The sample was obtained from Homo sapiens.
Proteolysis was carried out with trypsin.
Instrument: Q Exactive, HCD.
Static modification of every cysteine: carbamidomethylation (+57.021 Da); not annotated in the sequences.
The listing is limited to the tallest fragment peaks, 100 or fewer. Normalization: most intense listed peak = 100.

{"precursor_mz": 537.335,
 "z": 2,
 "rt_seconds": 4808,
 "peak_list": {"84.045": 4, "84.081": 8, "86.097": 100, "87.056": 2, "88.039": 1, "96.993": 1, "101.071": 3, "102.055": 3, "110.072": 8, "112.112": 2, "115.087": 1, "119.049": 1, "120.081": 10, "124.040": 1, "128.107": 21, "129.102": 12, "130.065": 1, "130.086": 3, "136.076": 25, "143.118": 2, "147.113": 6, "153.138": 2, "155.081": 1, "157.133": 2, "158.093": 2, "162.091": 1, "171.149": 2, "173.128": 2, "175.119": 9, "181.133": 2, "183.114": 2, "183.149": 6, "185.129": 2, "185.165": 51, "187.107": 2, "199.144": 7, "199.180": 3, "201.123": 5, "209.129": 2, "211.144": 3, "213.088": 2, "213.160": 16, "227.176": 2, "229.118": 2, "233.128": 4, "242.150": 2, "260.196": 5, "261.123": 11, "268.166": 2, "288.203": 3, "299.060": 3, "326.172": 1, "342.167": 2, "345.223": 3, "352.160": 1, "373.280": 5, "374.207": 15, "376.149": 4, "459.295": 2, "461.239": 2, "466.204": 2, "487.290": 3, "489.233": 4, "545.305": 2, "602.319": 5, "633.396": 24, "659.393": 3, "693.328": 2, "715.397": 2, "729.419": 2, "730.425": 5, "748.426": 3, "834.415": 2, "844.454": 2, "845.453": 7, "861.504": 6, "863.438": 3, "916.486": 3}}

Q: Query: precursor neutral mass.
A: From (m/z − 1.00728) × 2 we get 1072.655 Da.

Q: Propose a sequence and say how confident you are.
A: LVLDPYLLK - firm

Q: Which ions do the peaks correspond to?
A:
147.113 → y1
260.196 → y2
373.280 → y3
633.396 → y5
748.426 → y6
861.504 → y7
213.160 → b2
129.102 → y1-H2O
130.086 → y1-NH3
185.165 → a2
199.180 → int LL-CO
201.123 → int LD-CO
213.088 → int DP
227.176 → int LL
229.118 → int LD
233.128 → int PY-CO
261.123 → int PY
326.172 → int LDP
374.207 → int PYL
376.149 → int DPY
487.290 → int PYLL
489.233 → int LDPY
84.081 → K-NH3 immonium
86.097 → L/I immonium
88.039 → D immonium
136.076 → Y immonium

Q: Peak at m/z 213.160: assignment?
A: Peak at m/z 213.160, assigned b2: the first 2 residues (LV), charge 1+.

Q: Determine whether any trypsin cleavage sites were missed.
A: None were missed.